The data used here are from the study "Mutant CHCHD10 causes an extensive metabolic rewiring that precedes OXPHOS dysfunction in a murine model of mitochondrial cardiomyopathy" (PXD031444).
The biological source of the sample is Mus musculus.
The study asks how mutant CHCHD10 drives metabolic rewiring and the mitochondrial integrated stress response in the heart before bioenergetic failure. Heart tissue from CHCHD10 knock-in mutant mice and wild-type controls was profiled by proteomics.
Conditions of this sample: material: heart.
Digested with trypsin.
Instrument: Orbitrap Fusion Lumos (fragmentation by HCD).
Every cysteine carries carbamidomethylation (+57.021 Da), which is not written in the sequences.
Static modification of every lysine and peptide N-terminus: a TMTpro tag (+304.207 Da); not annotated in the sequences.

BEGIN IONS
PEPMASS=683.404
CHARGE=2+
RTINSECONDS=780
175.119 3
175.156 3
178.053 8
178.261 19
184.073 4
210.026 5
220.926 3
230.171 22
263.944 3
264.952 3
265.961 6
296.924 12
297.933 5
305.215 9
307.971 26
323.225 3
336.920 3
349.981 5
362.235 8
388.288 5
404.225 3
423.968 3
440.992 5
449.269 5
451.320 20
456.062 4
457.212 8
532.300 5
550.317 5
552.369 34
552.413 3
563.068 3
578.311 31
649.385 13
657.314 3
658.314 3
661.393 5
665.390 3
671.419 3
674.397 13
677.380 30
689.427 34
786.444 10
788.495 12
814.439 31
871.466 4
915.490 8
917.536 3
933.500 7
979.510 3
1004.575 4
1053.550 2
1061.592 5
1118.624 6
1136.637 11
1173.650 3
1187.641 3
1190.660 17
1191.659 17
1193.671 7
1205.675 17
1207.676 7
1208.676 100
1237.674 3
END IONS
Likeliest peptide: GSEVHTK (0.99)
Bond coverage: 6 of 6
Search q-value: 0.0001
From protein: Desmin (Des, P31001)
Location: 436-442
Taxon: Mus musculus
Measured neutral mass: 1364.793 Da
Order not shown by the fragments: none
Marked peaks: 451.320 (y1); 552.369 (y2); 689.427 (y3); 788.495 (y4); 917.536 (y5); 1004.575 (y6); 362.235 (b1); 449.269 (b2); 578.311 (b3); 677.380 (b4); 814.439 (b5); 915.490 (b6); 671.419 (y3-H2O); 550.317 (a3); 649.385 (a4); 786.444 (a5); 674.397 (parent-H2O++); 305.215 (tag ion)